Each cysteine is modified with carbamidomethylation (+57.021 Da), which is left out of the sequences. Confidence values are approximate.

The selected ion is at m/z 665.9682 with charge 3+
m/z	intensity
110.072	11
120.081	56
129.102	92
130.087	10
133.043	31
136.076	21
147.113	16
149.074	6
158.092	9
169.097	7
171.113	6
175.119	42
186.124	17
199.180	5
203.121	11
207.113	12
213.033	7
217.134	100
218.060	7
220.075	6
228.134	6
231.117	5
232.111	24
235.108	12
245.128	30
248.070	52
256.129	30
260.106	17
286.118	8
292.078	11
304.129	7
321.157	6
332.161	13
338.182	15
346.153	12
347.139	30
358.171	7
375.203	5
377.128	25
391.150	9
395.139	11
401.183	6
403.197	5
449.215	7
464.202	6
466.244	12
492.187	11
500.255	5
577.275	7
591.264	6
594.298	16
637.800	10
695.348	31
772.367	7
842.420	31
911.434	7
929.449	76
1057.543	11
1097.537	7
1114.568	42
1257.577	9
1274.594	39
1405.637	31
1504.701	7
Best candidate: PFSCVMCGKSFTQQYR
Confidence in the match: 99%
Elemental formula: C86H130N24O25S3
Explained intensity: 79%
Measured neutral mass: 1994.883 Da
Annotated peaks: 120.081: imm. F, 133.043: imm. C(cam), 136.076: imm. Y, 158.092: y_1-NH3, 175.119: y_1, 186.124: internal GK, 203.121: internal VM-CO, 207.113: internal FS-CO, 217.134: a_2, 218.060: internal CG, 220.075: internal SC-CO, 231.117: internal VM, 232.111: internal CV-CO, 235.108: internal FS, 245.128: b_2, 248.070: internal SC, 260.106: internal CV, 292.078: internal MC, 321.157: y_2-NH3, 332.161: b_3, 338.182: y_2, 346.153: internal CGK, 347.139: internal SCV, 358.171: internal TQQ, 377.128: internal FSC-H2O, 391.150: internal CVM, 395.139: internal FSC, 449.215: y_3-NH3, 466.244: y_3, 492.187: b_4, 577.275: y_4-NH3, 591.264: b_5, 594.298: y_4, 637.800: y_10^2, 695.348: y_5, 842.420: y_6, 911.434: y_7-H2O, 929.449: y_7, 1057.543: y_8, 1097.537: y_9-NH3, 1114.568: y_9, 1257.577: y_10-NH3, 1274.594: y_10, 1405.637: y_11, 1504.701: y_12

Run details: Sample details: run type: standard. The experiment used HCD for fragmentation. The peptides are synthetic standards.